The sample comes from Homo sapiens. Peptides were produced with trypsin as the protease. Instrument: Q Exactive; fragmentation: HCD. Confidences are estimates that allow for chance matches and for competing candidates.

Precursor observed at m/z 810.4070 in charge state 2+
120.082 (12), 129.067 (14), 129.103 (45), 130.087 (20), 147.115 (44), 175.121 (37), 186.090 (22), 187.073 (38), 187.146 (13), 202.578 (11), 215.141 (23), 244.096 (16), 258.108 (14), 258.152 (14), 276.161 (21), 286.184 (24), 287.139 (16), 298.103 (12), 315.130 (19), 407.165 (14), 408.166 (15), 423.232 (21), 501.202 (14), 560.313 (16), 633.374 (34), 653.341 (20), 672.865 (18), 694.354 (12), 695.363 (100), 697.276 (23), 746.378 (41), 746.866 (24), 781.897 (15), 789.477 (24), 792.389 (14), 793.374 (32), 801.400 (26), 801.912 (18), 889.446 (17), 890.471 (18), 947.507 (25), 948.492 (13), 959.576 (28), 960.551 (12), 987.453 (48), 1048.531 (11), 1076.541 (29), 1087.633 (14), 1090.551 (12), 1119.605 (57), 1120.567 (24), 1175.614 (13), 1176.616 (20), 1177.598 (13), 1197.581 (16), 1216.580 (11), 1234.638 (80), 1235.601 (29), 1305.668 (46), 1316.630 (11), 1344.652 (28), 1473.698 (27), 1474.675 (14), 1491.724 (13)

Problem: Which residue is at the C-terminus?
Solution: K, lysine.

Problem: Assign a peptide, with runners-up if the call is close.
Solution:
1. GAGEADC(+57.02)GLRPLFEK [very high, 99%]

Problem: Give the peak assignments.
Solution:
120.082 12 imm. F
129.067 14 b(2)
129.103 45 y(1)-H2O
130.087 20 y(1)-NH3
147.115 44 y(1)
175.121 37 none
186.090 22 b(3)
187.073 38 int(GE)
187.146 13 none
202.578 11 none
215.141 23 none
244.096 16 none
258.108 14 none
258.152 14 y(2)-H2O
276.161 21 y(2)
286.184 24 none
287.139 16 a(4)
298.103 12 none
315.130 19 b(4)
407.165 14 none
408.166 15 none
423.232 21 y(3)
501.202 14 b(6)
560.313 16 y(9)++
633.374 34 y(5)
653.341 20 y(11)++
672.865 18 none
694.354 12 none
695.363 100 none
697.276 23 none
746.378 41 y(13)++
746.866 24 none
781.897 15 y(14)++
789.477 24 y(6)
792.389 14 none
793.374 32 none
801.400 26 precursor-H2O++
801.912 18 none
889.446 17 none
890.471 18 none
947.507 25 none
948.492 13 none
959.576 28 y(8)
960.551 12 none
987.453 48 b(10)
1048.531 11 none
1076.541 29 none
1087.633 14 none
1090.551 12 none
1119.605 57 y(9)
1120.567 24 none
1175.614 13 none
1176.616 20 none
1177.598 13 none
1197.581 16 b(12)
1216.580 11 none
1234.638 80 y(10)
1235.601 29 none
1305.668 46 y(11)
1316.630 11 none
1344.652 28 b(13)
1473.698 27 b(14)
1474.675 14 none
1491.724 13 y(13)

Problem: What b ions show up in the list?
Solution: b2, b3, b4, b6, b10, b12, b13 and b14.

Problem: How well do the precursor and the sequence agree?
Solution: Compared with the calculated m/z (810.3959), the error amounts to +13.6 ppm.

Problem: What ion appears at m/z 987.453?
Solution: The peak at m/z 987.453 is assigned to b(10), which represents the first 10 residues (GAGEADCGLR), charge 1+.